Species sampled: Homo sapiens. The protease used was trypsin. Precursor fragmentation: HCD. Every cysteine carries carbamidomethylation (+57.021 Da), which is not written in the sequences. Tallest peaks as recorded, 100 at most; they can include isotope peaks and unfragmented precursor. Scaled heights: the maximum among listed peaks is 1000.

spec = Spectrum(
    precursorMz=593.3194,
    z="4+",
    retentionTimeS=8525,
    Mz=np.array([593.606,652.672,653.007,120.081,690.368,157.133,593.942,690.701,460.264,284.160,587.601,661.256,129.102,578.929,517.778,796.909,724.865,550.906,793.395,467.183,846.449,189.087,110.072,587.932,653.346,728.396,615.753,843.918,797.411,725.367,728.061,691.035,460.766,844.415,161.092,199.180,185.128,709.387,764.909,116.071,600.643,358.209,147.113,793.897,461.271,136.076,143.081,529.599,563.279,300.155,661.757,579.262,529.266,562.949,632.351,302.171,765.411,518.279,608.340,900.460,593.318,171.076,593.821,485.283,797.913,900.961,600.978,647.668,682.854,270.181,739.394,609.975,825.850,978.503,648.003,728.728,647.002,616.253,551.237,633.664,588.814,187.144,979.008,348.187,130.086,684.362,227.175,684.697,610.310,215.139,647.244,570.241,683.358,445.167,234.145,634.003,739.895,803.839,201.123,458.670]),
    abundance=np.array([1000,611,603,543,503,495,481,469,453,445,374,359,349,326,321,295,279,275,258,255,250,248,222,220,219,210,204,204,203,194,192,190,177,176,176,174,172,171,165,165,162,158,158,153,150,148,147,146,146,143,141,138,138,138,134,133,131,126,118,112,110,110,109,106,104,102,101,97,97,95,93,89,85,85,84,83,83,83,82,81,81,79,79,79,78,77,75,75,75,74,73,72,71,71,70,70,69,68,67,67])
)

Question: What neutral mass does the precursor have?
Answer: 2369.248 Da, which is the difference m/z − 1.00728 multiplied by 4.

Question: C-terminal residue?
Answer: Lysine, symbol K.

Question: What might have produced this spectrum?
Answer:
1) STLLGVLTHGELDN[Deamidated]GRGFARQK - very strong, 99%

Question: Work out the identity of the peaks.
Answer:
- 147.113: y1
- 460.264: y8++
- 517.778: y9++
- 724.865: y13++
- 793.395: y14++
- 529.266: y14+++
- 843.918: y15++
- 562.949: y15+++
- 900.460: y16++
- 600.643: y16+++
- 633.664: y17+++
- 978.503: y18++
- 652.672: y18+++
- 690.368: y19+++
- 728.061: y20+++
- 189.087: b2
- 302.171: b3
- 129.102: y1-H2O
- 130.086: y1-NH3
- 485.283: y4-NH3
- 632.351: y5-NH3
- 171.076: b2-H2O
- 284.160: b3-H2O
- 161.092: a2
- 588.814: prec-H2O++++
- 593.318: prec++++
- 187.144: int. TL-CO
- 199.180: int. LL-CO
- 215.139: int. TL
- 227.175: int. LL
- 270.181: int. LGV
- 300.155: int. GEL
- 110.072: imm(H)
- 120.081: imm(F)
- 460.766: y8++ iso1
- 461.271: y8++ iso2
- 518.279: y9++ iso1
- 529.599: y14+++ iso1
- 563.279: y15+++ iso1
- 600.978: y16+++ iso1
- 634.003: y17+++ iso1
- 653.007: y18+++ iso1
- 653.346: y18+++ iso2
- 690.701: y19+++ iso1
- 691.035: y19+++ iso2
- 725.367: y13++ iso1
- 728.396: y20+++ iso1
- 728.728: y20+++ iso2
- 793.897: y14++ iso1
- 844.415: y15++ iso1
- 900.961: y16++ iso1
- 979.008: y18++ iso1

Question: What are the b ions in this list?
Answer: b2 and b3.

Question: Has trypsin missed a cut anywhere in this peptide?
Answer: 2; cleavage was missed after R16 and R20.

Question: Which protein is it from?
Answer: GTP-binding protein 1 (GTPBP1, O00178), residues 174 to 195.